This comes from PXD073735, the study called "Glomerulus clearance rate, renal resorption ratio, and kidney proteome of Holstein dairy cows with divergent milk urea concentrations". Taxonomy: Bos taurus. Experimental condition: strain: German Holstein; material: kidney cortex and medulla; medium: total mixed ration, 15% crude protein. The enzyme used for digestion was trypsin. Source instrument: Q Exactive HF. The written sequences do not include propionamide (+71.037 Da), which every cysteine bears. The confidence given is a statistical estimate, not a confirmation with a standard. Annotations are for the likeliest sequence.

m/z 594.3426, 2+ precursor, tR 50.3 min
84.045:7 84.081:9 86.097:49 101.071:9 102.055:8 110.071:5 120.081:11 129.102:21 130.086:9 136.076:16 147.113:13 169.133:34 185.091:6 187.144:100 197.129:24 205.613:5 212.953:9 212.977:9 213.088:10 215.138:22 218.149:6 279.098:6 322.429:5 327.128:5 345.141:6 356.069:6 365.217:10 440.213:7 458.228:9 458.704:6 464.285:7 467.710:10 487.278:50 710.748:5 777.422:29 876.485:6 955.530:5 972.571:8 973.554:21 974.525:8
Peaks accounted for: Imm-Q-NH3 at 84.045; Imm-K-NH3 at 84.081; Imm-L/I at 86.097; Imm-Q at 101.071; Imm-F at 120.081; y1-H2O at 129.102; y1-NH3 at 130.086; y1 at 147.113; a2 at 187.144; b2-H2O at 197.129; b2 at 215.138; y2 at 218.149; y3 at 365.217; y4 at 464.285; y9++ at 487.278; y7 at 777.422; y8 at 876.485; y9 at 973.554
Best hit: TLPVNQAVFAK
Probability correct: 99%
Next best: nothing close
Mods: none; Elemental formula: C55H90N14O15; Monoisotopic mass: 1186.6710 Da; Precursor mass error: -0.3 ppm; Bond coverage: 7 of 10; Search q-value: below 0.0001; Source protein: protein-tyrosine-phosphatase (PTPRD, A0A3Q1M422); Protein's organism: Bos taurus; Neutral mass: 1186.671 Da